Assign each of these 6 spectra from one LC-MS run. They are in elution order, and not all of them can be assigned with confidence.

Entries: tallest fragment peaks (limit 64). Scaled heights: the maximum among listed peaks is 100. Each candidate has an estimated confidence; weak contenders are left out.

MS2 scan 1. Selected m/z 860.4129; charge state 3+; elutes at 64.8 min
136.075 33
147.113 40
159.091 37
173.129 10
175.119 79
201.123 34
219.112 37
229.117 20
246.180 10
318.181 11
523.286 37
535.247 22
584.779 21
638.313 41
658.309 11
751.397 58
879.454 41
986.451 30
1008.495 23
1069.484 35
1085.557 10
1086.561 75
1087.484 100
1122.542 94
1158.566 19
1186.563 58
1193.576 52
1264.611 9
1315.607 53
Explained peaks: y1 = 147.113; y2 = 246.180; y4 = 523.286; y5 = 638.313; y6 = 751.397; y7 = 879.454; y8 = 1008.495; y9 = 1122.542; y10 = 1193.576; y11 = 1264.611; b9 = 986.451; b11 = 1186.563; b12 = 1315.607; b12^2 = 658.309; b10-18 = 1069.484; b10-18^2 = 535.247; b11-18^2 = 584.779; a11 = 1158.566; internal TV-28 = 173.129; internal TV = 201.123; internal VE = 229.117; imm Y = 136.075; imm W = 159.091
Interpretation: GMW(+31.99)GPRPTATVEAANEQLDNYVK (50%); GM(+31.99)WGPRPTATVEAANEQLDNYVK (30%)
These differ only in where the modification sits.

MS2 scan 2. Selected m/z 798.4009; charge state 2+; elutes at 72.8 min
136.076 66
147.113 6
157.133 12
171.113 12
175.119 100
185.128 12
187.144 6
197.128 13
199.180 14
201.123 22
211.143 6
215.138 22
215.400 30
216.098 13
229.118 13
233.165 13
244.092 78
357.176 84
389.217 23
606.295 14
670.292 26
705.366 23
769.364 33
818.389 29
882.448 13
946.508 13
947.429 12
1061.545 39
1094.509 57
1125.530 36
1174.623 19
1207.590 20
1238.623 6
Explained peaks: y1 = 175.119; y6 = 670.292; y7 = 769.364; y8 = 882.448; y10 = 1125.530; y11 = 1238.623; b2 = 244.092; b3 = 357.176; y6-64 = 606.295; y7-64 = 705.366; y9-64 = 946.508; y11-64 = 1174.623; a2 = 216.098; internal LD-28 = 201.123; internal LD = 229.118; imm Y = 136.076
Interpretation: NELLDQLVYAM(+15.99)GGR at M+1 (99%)
Backbone bonds with an ion: 7 of 13

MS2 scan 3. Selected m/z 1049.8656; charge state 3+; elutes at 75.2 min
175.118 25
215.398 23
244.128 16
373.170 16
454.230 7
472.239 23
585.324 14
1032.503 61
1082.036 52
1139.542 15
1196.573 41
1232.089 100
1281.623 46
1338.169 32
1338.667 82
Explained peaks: y1 = 175.118; y18^2 = 1032.503; y19^2 = 1082.036; y20^2 = 1139.542; y21^2 = 1196.573; y22^2 = 1232.089; y23^2 = 1281.623; y24^2 = 1338.169; b3 = 244.128; b4 = 373.170; b5 = 472.239; b6 = 585.324; b5-18 = 454.230; y24^2 iso1 = 1338.667
Interpretation: TAAEVLVANDVPVFAEREDEYTPTPAVSR at M+1 (90%)
Backbone bonds with an ion: 10 of 28

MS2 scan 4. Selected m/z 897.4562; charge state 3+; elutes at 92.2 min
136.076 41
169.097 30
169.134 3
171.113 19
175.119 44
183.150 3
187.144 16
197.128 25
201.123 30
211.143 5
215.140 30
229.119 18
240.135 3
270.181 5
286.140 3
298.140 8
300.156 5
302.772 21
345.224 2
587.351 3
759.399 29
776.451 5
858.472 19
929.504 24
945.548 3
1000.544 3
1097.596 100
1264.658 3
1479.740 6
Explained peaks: y1 = 175.119; y3 = 345.224; y5 = 587.351; y7 = 759.399; y8 = 858.472; y9 = 929.504; y10 = 1000.544; y11 = 1097.596; a2 = 215.140; internal PA = 169.097; internal AV = 171.113; internal LS = 201.123; internal ID = 229.119; internal PAA = 240.135; internal GDL = 286.140; internal EPA = 298.140; internal LEG = 300.156
Interpretation: EIDSTLSSISESLTEPAAVGDLEGLR at M+1 (90%)
Backbone bonds with an ion: 8 of 25

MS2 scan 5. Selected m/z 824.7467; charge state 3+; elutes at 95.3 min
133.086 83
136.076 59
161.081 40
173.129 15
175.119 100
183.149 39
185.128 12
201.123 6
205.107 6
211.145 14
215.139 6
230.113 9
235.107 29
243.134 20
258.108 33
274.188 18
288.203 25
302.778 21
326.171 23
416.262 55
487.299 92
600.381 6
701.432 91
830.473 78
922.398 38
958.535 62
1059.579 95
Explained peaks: y1 = 175.119; y2 = 288.203; y4 = 416.262; y5 = 487.299; y6 = 600.381; y7 = 701.432; y8 = 830.473; y9 = 958.535; y10 = 1059.579; b7 = 922.398; internal LA = 185.128; internal TL = 215.139; internal TQ = 230.113; internal EI = 243.134; internal QE = 258.108
Interpretation: FLM(+15.99)QQEEIETFTQETLAGALR at M+1 (99%)
Backbone bonds with an ion: 10 of 20

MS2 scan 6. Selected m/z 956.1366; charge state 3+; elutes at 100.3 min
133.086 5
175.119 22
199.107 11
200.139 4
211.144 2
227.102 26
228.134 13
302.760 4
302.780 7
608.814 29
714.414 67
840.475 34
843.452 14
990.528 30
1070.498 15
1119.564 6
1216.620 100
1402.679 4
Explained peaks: y1 = 175.119; y6 = 714.414; y7 = 843.452; y8 = 990.528; y9 = 1119.564; y10 = 1216.620; y10^2 = 608.814; y12 = 1402.679; b2 = 228.134; b11 = 1070.498; a2 = 200.139; internal EP-28 = 199.107; internal EP = 227.102
Interpretation: NLVGLSEQGGDVFFGEPEFEPSELLR at M+1 (85%)
Backbone bonds with an ion: 9 of 25

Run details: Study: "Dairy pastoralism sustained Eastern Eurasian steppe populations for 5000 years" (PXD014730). The protease here was trypsin. Measured on Q Exactive.